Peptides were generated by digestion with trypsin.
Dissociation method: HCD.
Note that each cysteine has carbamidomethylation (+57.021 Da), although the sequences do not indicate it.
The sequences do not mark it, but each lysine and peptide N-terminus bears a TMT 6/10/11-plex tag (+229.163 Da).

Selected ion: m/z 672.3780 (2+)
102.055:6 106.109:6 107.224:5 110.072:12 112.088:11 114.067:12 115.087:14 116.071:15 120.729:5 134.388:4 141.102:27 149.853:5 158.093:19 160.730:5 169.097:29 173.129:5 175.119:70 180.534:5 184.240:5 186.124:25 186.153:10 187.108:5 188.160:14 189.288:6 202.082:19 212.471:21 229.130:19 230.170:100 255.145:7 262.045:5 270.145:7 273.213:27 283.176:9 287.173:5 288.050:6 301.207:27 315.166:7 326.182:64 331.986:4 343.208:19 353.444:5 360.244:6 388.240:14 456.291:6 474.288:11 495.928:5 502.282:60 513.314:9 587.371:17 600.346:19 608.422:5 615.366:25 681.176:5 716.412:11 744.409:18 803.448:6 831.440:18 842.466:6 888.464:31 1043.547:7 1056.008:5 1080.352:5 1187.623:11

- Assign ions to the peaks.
  y1 +R = 175.119, y3 +PA = 343.208, y4 +I = 456.291, y5 +G = 513.314, y6 +S = 600.346, y8 +LE = 842.466, y10 +SN = 1043.547, b1 +A = 301.207, b2 +S = 388.240, b3 +N = 502.282, b4 +L = 615.366, b5 +E = 744.409, b6 +S = 831.440, b7 +G = 888.464, y1-NH3 = 158.093, y2-NH3 = 229.130, y3-NH3 = 326.182, a1 = 273.213, a2 = 360.244, a3 = 474.288, a4 = 587.371, a5 = 716.412, a6 = 803.448, internal-PA-CO = 141.102, internal-PA = 169.097, internal-SN = 202.082, internal-SNL = 315.166, imm E = 102.055, imm R-NH3 = 112.088, whole tag = 230.170

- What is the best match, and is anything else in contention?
  ASNLESGIPAR (99%)

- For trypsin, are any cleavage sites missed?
  None.

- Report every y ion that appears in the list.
  y1, y3, y4, y5, y6, y8 and y10.

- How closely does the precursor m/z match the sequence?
  The error is +0.5 ppm relative to the theoretical m/z of 672.3777.

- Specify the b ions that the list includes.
  b1, b2, b3, b4, b5, b6 and b7.